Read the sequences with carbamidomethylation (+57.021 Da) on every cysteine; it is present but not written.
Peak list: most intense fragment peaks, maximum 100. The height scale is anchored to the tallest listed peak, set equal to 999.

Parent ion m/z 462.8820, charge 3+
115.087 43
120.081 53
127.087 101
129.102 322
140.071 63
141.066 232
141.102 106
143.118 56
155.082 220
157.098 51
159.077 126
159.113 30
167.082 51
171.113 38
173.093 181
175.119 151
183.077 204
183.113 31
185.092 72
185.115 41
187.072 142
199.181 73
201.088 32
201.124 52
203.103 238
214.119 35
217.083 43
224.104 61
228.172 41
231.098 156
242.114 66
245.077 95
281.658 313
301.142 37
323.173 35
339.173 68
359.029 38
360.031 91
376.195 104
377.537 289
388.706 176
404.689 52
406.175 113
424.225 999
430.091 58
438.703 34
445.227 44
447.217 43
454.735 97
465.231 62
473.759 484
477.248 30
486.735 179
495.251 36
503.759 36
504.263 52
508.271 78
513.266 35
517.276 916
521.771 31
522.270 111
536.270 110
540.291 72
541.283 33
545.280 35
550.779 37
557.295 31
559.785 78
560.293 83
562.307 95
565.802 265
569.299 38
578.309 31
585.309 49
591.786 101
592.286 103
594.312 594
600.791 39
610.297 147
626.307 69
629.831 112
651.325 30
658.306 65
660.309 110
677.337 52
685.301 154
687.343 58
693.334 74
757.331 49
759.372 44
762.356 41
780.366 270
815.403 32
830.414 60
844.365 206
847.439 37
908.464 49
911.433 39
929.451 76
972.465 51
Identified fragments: 175.119 = y1 +R | 376.195 = y3 +SN | 610.297 = y5 +FS | 757.331 = y6 +M(ox) | 844.365 = y7 +S | 972.465 = y8 +K | 486.735 = y8^2 | 536.270 = y9^2 +V | 600.791 = y10^2 +E | 658.306 = y11^2 +D | 187.072 = b2 +AD | 592.286 = y5-18 | 693.334 = y6-64 | 780.366 = y7-64 | 908.464 = y8-64 | 454.735 = y8-64^2 | 591.786 = y10-18^2 | 626.307 = y11-64^2 | 159.077 = a2 | 120.081 = immonium F
Proposed sequence: ADEVKSM(ox)FSSNR
Reliability: 0.90
Other possibilities: none
PTMs: oxidation on M7
Chemical formula: C56H91N17O22S
Theoretical neutral mass: 1385.6245 Da
Share of listed intensity explained: 19%
Cleavages seen: 9 of 11
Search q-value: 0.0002
Protein: Histone-lysine N-methyltransferase EZH2 (EZH2, Q15910)
Observed mass: 1385.624 Da
Order not fixed by the main ion series: F8-S9, S10-N11

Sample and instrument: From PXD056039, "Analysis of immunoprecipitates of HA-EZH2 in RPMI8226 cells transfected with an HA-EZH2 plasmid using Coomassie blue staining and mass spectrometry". Source organism: Homo sapiens. Experimental condition: strain: RPMI8226; material: myeloma cell line immunoprecipitate; genotype: transfected with HA-EZH2 plasmid; treatment: anti-HA immunoprecipitation (bait HA-EZH2); extract: anti-HA immunoprecipitate, SDS-PAGE gel band, trypsin digest. Proteolysis: trypsin. Precursors were fragmented using HCD; instrument: LTQ Orbitrap.